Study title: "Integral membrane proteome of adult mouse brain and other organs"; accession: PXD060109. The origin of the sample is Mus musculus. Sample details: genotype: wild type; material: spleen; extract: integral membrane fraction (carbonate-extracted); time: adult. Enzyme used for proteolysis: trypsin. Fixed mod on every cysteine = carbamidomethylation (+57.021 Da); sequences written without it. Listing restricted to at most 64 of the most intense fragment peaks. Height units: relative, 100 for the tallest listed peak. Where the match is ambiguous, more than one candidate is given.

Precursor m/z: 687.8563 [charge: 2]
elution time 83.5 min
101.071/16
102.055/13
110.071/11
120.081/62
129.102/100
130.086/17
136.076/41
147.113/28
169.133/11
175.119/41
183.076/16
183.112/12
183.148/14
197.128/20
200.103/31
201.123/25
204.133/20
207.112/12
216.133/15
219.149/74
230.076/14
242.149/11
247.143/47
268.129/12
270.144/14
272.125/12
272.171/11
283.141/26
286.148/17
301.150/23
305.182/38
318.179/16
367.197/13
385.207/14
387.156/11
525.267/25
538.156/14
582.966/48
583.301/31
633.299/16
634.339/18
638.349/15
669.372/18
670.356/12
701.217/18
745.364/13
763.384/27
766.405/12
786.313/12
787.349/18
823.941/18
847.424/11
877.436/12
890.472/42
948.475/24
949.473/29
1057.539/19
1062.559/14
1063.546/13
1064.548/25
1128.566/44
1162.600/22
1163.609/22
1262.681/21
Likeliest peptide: FVAYQQLSQYK
Estimated probability: 99%
PTMs: none
Chemical formula: C65H95N15O18
Calculated mass: 1373.6980 Da
Error: +0.1 ppm
Bonds covered: 6 of 10
Source protein: Sodium/nucleoside cotransporter 2 (Slc28a2, O88627)
Position in protein: 495-505
Taxon: Mus musculus
Cleavage: one end was not made by the enzyme
Fragment annotation: 101.07 immonium Q, 120.08 immonium F, 129.10 y1-H2O, 130.09 y1-NH3, 136.08 immonium Y, 147.11 y1, 219.15 a2, 247.14 b2, 318.18 b3, 525.27 y4, 638.35 y5, 766.41 y6, 877.44 y7-NH3, 1057.54 y8, 1128.57 y9